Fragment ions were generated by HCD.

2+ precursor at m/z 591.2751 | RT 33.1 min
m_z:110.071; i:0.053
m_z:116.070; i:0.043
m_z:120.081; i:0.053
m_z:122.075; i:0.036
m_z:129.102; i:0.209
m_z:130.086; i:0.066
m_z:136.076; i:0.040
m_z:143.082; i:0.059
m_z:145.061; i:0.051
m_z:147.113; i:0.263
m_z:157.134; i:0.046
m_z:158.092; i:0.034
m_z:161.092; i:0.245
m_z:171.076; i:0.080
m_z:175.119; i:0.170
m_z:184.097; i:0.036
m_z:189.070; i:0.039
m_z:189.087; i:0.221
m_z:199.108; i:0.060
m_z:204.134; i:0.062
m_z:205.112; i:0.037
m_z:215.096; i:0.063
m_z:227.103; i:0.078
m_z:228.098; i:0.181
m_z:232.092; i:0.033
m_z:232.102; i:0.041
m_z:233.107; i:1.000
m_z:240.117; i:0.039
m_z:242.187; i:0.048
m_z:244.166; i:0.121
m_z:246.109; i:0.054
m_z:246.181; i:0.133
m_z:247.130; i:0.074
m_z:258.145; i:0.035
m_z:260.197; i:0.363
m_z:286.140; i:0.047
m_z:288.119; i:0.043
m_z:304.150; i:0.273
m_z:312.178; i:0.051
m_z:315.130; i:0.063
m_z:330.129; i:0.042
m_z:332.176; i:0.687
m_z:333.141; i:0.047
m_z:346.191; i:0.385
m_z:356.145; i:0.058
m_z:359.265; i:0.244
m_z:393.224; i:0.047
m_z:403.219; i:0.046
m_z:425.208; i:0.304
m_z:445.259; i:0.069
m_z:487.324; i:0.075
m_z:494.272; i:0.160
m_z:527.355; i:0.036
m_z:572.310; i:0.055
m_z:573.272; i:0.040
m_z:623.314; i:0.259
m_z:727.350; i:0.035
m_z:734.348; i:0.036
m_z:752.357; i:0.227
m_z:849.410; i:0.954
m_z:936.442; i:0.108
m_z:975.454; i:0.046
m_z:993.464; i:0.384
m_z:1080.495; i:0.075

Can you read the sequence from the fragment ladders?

The precursor at m/z 591.2751, charge 2+, has a neutral mass of 1180.536 Da.

y series, reading in from the C-terminus, initial value water plus a proton (19.018):
y1 175.119: +156.101 = R
y3 393.224: +218.105 = a gap (could be A + F, in either order)
y4 494.272: +101.048 = T
y5 623.314: +129.042 = E
y6 752.357: +129.043 = E
y7 849.410: +97.053 = P
y8 936.442: +87.032 = S
y9 993.464: +57.022 = G
y10 1080.495: +87.031 = S
The whole peptide (MH+) lies 101.05 above the last y ion, matching T

Stepping through the b ions from the N-terminus, beginning from a proton (1.007):
b2 189.087: +188.080 = a gap (could be G + M, or S + T, in either order)
b3 246.109: +57.022 = G
b4 333.141: +87.032 = S

Result: TSGSPEET<gap 218.105>R, incomplete where a mass is shown.

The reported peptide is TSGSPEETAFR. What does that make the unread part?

218.105: AF, 218.106 by calculation
Its calculated mass is 1180.536 Da, and the precursor gives 1180.536.

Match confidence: very strong, 99%
Fragment assignments:
mz,ion
175.119,y1
393.224,y3
494.272,y4
623.314,y5
752.357,y6
849.410,y7
425.208,y7++
936.442,y8
993.464,y9
1080.495,y10
189.087,b2
246.109,b3
333.141,b4
158.092,y1-NH3
734.348,y6-H2O
975.454,y9-H2O
171.076,b2-H2O
228.098,b3-H2O
315.130,b4-H2O
161.092,a2
145.061,internal SG
199.108,internal PE-CO
227.103,internal PE
232.092,internal SGS
356.145,internal PEE
120.081,Imm-F